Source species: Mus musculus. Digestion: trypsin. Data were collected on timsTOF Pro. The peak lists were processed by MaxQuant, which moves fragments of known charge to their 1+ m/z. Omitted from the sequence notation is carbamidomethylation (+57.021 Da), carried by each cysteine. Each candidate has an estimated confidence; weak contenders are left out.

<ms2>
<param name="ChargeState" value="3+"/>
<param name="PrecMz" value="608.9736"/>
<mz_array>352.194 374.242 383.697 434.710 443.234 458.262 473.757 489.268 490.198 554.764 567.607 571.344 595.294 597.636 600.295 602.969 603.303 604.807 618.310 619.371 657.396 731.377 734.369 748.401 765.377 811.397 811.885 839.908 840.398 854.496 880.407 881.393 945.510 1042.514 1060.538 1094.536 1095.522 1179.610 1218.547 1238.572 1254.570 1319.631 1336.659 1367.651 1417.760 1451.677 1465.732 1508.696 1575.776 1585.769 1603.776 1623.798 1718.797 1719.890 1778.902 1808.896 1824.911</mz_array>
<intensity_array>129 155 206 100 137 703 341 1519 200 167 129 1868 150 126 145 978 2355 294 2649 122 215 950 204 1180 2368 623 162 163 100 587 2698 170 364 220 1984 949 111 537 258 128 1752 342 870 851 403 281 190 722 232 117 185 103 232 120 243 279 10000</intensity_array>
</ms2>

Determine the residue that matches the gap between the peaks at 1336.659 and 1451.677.
A gap of 115.018 fits aspartate (D), residue mass 115.027.

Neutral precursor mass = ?
That works out to 1823.899 Da: (m/z − 1.00728) × 3.

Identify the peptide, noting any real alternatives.
1) KTEVLCK[+86.0368]DFEDGIGK | 90%

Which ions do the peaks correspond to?
374.242 → y4
458.262 → b4
489.268 → y5
490.198 → CK[+86.0368]D internal
571.344 → b5
600.295 → y6-H2O
602.969 → precursor-H2O³⁺
603.303 → precursor-NH3³⁺
618.310 → y6
731.377 → b6
765.377 → y7
811.397 → b13²⁺
839.908 → b14²⁺
840.398 → y14-NH3²⁺
880.407 → y8
945.510 → b7
1060.538 → b8
1094.536 → y9
1254.570 → y10
1319.631 → b10-NH3
1336.659 → b10
1367.651 → y11
1451.677 → b11
1508.696 → b12
1603.776 → b13-H2O
1824.911 → precursor